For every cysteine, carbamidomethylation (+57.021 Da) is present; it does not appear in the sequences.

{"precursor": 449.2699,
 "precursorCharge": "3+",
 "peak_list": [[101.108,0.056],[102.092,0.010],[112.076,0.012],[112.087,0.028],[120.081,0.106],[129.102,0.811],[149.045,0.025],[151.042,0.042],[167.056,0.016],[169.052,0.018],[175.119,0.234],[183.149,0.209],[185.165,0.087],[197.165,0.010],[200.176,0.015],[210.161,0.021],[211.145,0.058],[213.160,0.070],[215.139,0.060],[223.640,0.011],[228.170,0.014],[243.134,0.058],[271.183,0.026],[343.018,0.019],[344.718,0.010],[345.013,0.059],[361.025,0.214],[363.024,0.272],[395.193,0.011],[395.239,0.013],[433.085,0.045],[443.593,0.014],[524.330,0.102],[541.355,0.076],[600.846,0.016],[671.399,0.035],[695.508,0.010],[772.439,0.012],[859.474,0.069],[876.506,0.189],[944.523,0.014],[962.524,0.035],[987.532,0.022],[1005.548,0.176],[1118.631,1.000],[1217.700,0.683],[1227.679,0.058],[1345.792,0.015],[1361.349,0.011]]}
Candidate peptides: {"KVLESTFPLRR": "high"}
Modified residues: none; Formula: C61H104N18O16; Mass error: +0.1 ppm; Matched intensity: 63%; Cleavages seen: 8 of 10; Source protein: 3-oxoacyl-(Acyl-carrier-protein) reductase (fabG, A0A060HK75); Location: 207-217; Measured neutral mass: 1344.788 Da; Order not shown by the fragments: P8-R10
Peak assignments: 175.119 is y1, 541.355 is y4, 271.183 is y4 2+, 344.718 is y5 2+, 395.239 is y6 2+, 876.506 is y7, 1005.548 is y8, 1118.631 is y9, 1217.700 is y10, 228.170 is b2, 524.330 is y4-NH3, 671.399 is y5-NH3, 772.439 is y6-NH3, 859.474 is y7-NH3, 987.532 is y8-H2O, 600.846 is y10-NH3 2+, 210.161 is b2-H2O, 211.145 is b2-NH3, 101.108 is a1, 200.176 is a2, 443.593 is precursor-NH3 3+, 1345.792 is precursor, 185.165 is internal VL-CO, 213.160 is internal VL, 215.139 is internal LE-CO, 243.134 is internal LE, 112.087 is R-NH3 immonium, 120.081 is F immonium

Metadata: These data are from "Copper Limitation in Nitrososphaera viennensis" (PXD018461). The sample was obtained from Nitrososphaera viennensis EN76. Sample conditions: strain: EN76; material: cells; treatment: copper limitation (TETA chelator); time: 13 days; extract: TRIzol protein extract. The peptides come from proteins digested with trypsin. Instrument | Q Exactive Plus. Multiply charged fragments may be listed at their singly charged m/z, since the data were charge-deconvoluted.